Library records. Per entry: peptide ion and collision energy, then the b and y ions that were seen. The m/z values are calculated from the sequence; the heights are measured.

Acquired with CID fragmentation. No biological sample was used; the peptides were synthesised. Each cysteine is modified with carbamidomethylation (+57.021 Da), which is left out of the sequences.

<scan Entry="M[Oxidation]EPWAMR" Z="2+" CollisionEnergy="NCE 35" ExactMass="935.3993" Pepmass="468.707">
<peaks>
<p Mz="175.119" rel="17" ann="y1"/>
<p Mz="277.085" rel="230" ann="b2"/>
<p Mz="282.142" rel="6" ann="y4++"/>
<p Mz="306.159" rel="40" ann="y2"/>
<p Mz="330.668" rel="175" ann="y5++"/>
<p Mz="374.138" rel="9" ann="b3"/>
<p Mz="377.197" rel="66" ann="y3"/>
<p Mz="395.189" rel="6" ann="y6++"/>
<p Mz="560.217" rel="16" ann="b4"/>
<p Mz="563.276" rel="41" ann="y4"/>
<p Mz="631.254" rel="18" ann="b5"/>
<p Mz="660.329" rel="1000" ann="y5"/>
<p Mz="762.295" rel="22" ann="b6"/>
<p Mz="789.371" rel="25" ann="y6"/>
</peaks>
</scan>

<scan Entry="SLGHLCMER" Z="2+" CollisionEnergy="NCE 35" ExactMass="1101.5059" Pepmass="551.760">
<peaks>
<p Mz="175.119" rel="41" ann="y1"/>
<p Mz="198.106" rel="2" ann="b4++"/>
<p Mz="201.123" rel="25" ann="b2"/>
<p Mz="258.145" rel="12" ann="b3"/>
<p Mz="298.120" rel="1" ann="y4++"/>
<p Mz="304.162" rel="28" ann="y2"/>
<p Mz="354.662" rel="3" ann="y5++"/>
<p Mz="395.204" rel="150" ann="b4"/>
<p Mz="400.183" rel="5" ann="b7++"/>
<p Mz="423.191" rel="329" ann="y6++"/>
<p Mz="435.202" rel="68" ann="y3"/>
<p Mz="451.702" rel="1000" ann="y7++"/>
<p Mz="464.704" rel="15" ann="b8++"/>
<p Mz="508.244" rel="286" ann="y8++"/>
<p Mz="508.288" rel="286" ann="b5"/>
<p Mz="595.233" rel="399" ann="y4"/>
<p Mz="668.318" rel="40" ann="b6"/>
<p Mz="708.317" rel="512" ann="y5"/>
<p Mz="799.359" rel="24" ann="b7"/>
<p Mz="845.376" rel="62" ann="y6"/>
<p Mz="902.397" rel="289" ann="y7"/>
<p Mz="928.402" rel="69" ann="b8"/>
<p Mz="1015.481" rel="1" ann="y8"/>
</peaks>
</scan>

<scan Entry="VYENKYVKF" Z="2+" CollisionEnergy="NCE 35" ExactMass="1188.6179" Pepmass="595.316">
<peaks>
<p Mz="263.139" rel="438" ann="b2"/>
<p Mz="294.181" rel="480" ann="y2"/>
<p Mz="392.182" rel="96" ann="b3"/>
<p Mz="393.250" rel="134" ann="y3"/>
<p Mz="399.729" rel="35" ann="y6++"/>
<p Mz="464.250" rel="200" ann="y7++"/>
<p Mz="506.225" rel="80" ann="b4"/>
<p Mz="512.777" rel="345" ann="b8++"/>
<p Mz="545.782" rel="1000" ann="y8++"/>
<p Mz="556.313" rel="250" ann="y4"/>
</peaks>
</scan>

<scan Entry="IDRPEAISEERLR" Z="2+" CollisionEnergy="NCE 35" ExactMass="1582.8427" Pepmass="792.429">
<peaks>
<p Mz="288.203" rel="16" ann="y2"/>
<p Mz="385.219" rel="55" ann="b3"/>
<p Mz="398.222" rel="1" ann="b7++"/>
<p Mz="444.304" rel="27" ann="y3"/>
<p Mz="482.272" rel="6" ann="b4"/>
<p Mz="487.275" rel="8" ann="y8++"/>
<p Mz="551.796" rel="5" ann="y9++"/>
<p Mz="573.347" rel="61" ann="y4"/>
<p Mz="600.323" rel="149" ann="y10++"/>
<p Mz="611.315" rel="54" ann="b5"/>
<p Mz="648.831" rel="114" ann="b11++"/>
<p Mz="678.373" rel="1000" ann="y11++"/>
<p Mz="682.352" rel="9" ann="b6"/>
<p Mz="702.389" rel="9" ann="y5"/>
<p Mz="705.373" rel="93" ann="b12++"/>
<p Mz="735.887" rel="14" ann="y12++"/>
<p Mz="795.436" rel="5" ann="b7"/>
<p Mz="882.468" rel="9" ann="b8"/>
<p Mz="902.505" rel="6" ann="y7"/>
<p Mz="973.543" rel="53" ann="y8"/>
<p Mz="1011.511" rel="93" ann="b9"/>
<p Mz="1102.585" rel="6" ann="y9"/>
<p Mz="1140.553" rel="57" ann="b10"/>
<p Mz="1199.638" rel="77" ann="y10"/>
<p Mz="1296.654" rel="9" ann="b11"/>
<p Mz="1409.738" rel="11" ann="b12"/>
</peaks>
</scan>